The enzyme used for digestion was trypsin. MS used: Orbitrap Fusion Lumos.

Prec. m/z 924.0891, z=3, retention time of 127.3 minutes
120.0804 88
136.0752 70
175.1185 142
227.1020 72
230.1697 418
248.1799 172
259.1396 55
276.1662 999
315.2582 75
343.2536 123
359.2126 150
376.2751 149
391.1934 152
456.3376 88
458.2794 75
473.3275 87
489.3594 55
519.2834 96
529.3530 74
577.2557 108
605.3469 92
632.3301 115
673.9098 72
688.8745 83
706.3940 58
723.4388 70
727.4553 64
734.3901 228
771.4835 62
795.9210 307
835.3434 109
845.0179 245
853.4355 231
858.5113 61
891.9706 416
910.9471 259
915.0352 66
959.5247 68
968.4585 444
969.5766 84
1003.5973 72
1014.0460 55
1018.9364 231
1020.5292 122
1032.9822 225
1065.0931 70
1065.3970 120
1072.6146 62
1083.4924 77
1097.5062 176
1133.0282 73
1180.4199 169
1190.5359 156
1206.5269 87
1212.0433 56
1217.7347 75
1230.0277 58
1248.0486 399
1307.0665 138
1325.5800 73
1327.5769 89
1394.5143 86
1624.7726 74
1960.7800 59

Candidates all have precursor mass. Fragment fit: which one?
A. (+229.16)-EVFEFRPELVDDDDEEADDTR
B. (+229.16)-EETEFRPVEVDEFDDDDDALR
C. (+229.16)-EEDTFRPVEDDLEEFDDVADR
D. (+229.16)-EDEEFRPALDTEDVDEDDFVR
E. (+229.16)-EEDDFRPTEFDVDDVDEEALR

Result: A, (+229.16)-EVFEFRPELVDDDDEEADDTR. Matched b and y ion counts: 26 for A, 3 for B, 3 for C, 3 for D and 3 for E.

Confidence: 0.99
Marked peaks: 175.1185 y1 +R; 276.1662 y2 +T; 391.1934 y3 +D; 577.2557 y5 +AD; 835.3434 y7 +EE; 1065.3970 y9 +DD; 1180.4199 y10 +D; 1394.5143 y12 +VD; 1018.9364 y17^2+; 1206.5269 y20^2+ +VFE; 359.2126 b1 +(+229.16)-E; 458.2794 b2 +V; 605.3469 b3 +F; 734.3901 b4 +E; 519.2834 b6^2+ +FR; 632.3301 b8^2+ +PE; 688.8745 b9^2+ +L; 795.9210 b11^2+ +VD; 853.4355 b12^2+ +D; 910.9471 b13^2+ +D; 968.4585 b14^2+ +D; 1032.9822 b15^2+ +E; 1097.5062 b16^2+ +E; 1133.0282 b17^2+ +A; 1190.5359 b18^2+ +D; 1248.0486 b19^2+ +D; 259.1396 y2-NH3; 1020.5292 b6-NH3; 706.3940 a4; 227.1020 int(PE); 120.0804 imm(F); 230.1697 tag ion